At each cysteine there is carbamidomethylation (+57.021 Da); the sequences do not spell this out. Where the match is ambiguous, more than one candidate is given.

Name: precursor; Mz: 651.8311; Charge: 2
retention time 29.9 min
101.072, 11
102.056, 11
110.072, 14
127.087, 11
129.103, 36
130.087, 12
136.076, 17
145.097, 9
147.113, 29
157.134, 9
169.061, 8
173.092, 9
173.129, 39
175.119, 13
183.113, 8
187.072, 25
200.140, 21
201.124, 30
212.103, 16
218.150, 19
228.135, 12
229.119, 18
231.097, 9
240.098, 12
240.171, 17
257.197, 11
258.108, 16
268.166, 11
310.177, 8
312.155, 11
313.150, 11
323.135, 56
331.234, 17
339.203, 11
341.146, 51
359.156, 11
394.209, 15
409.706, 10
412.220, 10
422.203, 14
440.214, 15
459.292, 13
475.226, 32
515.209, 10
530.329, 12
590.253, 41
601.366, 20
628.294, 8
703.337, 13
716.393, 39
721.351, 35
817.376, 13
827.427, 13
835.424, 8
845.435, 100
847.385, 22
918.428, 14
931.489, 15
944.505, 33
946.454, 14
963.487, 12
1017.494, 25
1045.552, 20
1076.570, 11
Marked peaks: 147.11 (y1); 218.15 (y2); 331.23 (y3); 459.29 (y4); 530.33 (y5); 601.37 (y6); 716.39 (y7); 845.44 (y8); 944.51 (y9); 1045.55 (y10); 187.07 (b2); 258.11 (b3); 359.16 (b4); 129.10 (y1-H2O); 130.09 (y1-NH3); 200.14 (y2-H2O); 201.12 (y2-NH3); 827.43 (y8-H2O); 169.06 (b2-H2O); 240.10 (b3-H2O); 341.15 (b4-H2O); 440.21 (b5-H2O); 102.06 (a1); 145.10 (int. AT-CO); 173.09 (int. AT); 229.12 (int. VE); 101.07 (immonium Q)
Proposed peptides:
* EGATVEDAAQIAK, probability 99%
PTMs: none | Chemical formula: C54H91N15O22 | Theoretical neutral mass: 1301.6463 Da | Precursor error: +1.0 ppm | Intensity explained: 50% | Backbone bonds with an ion: 11 of 12 | Source protein: Uncharacterized protein LOC116291000 (LOC116291000, A0A6P8HMV8) | Protein positions: 548-560 | Neutral mass: 1301.648 Da

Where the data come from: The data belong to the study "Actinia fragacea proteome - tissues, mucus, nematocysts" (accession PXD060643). Sample source (organism): Actinia fragacea. Conditions of this sample: extract: SDT buffer protein extract, trypsin digest. Digestion was done with trypsin. Which instrument and fragmentation? Q Exactive HF and HCD.